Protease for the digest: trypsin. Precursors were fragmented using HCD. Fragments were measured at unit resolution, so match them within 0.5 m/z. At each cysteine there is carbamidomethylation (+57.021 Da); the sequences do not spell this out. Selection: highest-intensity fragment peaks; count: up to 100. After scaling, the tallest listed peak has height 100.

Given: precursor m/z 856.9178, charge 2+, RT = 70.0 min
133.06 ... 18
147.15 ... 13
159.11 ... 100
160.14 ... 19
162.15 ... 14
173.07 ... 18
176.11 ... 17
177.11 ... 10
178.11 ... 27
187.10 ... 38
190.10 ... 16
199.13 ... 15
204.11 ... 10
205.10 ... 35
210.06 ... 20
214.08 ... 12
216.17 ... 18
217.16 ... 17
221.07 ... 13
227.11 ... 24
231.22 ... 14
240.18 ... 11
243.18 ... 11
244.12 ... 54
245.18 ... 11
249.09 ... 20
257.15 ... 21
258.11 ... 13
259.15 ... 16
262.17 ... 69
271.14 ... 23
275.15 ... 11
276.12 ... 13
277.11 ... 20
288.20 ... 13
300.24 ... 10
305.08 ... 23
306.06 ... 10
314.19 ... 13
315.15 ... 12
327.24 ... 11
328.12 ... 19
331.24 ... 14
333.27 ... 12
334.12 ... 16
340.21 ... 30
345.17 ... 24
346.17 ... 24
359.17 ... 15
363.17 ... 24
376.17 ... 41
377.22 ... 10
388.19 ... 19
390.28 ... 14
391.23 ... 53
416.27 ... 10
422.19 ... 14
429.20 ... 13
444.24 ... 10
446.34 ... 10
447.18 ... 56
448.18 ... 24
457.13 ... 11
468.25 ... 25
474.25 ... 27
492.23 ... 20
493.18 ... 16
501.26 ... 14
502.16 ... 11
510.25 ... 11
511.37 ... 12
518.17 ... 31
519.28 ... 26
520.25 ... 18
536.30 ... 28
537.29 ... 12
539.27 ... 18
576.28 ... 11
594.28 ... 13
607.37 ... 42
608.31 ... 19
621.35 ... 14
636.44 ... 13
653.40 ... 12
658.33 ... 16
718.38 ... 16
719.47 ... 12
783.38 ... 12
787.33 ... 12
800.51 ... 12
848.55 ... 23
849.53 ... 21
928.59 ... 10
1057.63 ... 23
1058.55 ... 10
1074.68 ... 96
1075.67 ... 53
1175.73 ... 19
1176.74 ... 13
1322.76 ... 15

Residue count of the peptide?
A total of 15 residues.

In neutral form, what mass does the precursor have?
The value is 1711.821 Da, the product of (m/z − 1.00728) and 2.

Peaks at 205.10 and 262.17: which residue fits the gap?
The two peaks differ by 57.07; this matches glycine (G), residue mass 57.02.

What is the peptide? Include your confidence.
FGGEFTPELQANFQK [0.99]

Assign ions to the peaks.
y1 (147.15) | b2-H2O (187.10) | b2 (205.10) | b3-H2O (244.12) | b3 (262.17) | y2 (275.15) | a4 (363.17) | b4 (391.23) | y3 (422.19) | a5 (510.25) | y4 (536.30) | y4 M+1 (537.29) | y5 (607.37) | y5 M+1 (608.31) | b6-H2O (621.35) | b7-H2O or y6-NH3 (718.38) | y14 2+ (783.38) | y7 (848.55) | y9 (1074.68) | y9 M+1 (1075.67) | y10 (1175.73) | y10 M+1 (1176.74) | y11 (1322.76)

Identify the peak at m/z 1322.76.
The peak at m/z 1322.76 is assigned to y11, which represents the last 11 residues (FTPELQANFQK), charge 1+.

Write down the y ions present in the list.
y1, y2, y3, y4, y5, y7, y9, y10, y11 and y14.

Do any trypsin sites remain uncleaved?
No missed cleavages.

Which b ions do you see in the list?
b2, b3 and b4.